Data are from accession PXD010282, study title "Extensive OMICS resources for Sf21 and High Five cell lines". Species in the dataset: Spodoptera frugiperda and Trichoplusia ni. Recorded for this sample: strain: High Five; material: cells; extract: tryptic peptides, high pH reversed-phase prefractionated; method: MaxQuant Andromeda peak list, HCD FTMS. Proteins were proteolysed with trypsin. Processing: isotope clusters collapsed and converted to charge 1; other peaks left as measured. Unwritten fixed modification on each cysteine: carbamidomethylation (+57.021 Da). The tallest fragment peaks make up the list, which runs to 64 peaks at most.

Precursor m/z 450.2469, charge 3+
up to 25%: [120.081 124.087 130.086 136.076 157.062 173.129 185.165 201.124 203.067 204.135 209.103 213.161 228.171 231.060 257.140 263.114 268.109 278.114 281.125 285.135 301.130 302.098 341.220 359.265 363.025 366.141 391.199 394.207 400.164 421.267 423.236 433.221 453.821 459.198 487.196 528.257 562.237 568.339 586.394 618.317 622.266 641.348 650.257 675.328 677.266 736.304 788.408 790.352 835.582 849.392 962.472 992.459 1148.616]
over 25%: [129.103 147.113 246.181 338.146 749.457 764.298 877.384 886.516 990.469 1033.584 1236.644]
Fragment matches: y1 147.113; y2 246.181; y3 359.265; y5 586.394; y6 749.457; y7 886.516; y8 1033.584; y9 1148.616; b2 201.124; b7 877.384; b8 990.469; y1-H2O 129.103; y1-NH3 130.086; y2-H2O 228.171; a2 173.129; a7 849.392; a8 962.472; int(IV-CO) 185.165; int(SD) 203.067; int(IV) 213.161; int(FH-CO) 257.140; int(YN) 278.114; int(FH) 285.135; int(HY) 301.130; int(NII) 341.220; int(YNI) 391.199; int(DFH) 400.164; int(SDFH) 487.196; int(HYNI) 528.257; immonium F 120.081; immonium Y 136.076
Match: ISDFHYNIIVK
Probability correct: 0.99
Next best: -
Mass error: +0.1 ppm; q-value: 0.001; Protein: Ribonucleoside-diphosphate reductase (LOC113497121, A0A7E5VVK6); Precursor neutral mass: 1347.719 Da; Peptide ends: one end was not made by the enzyme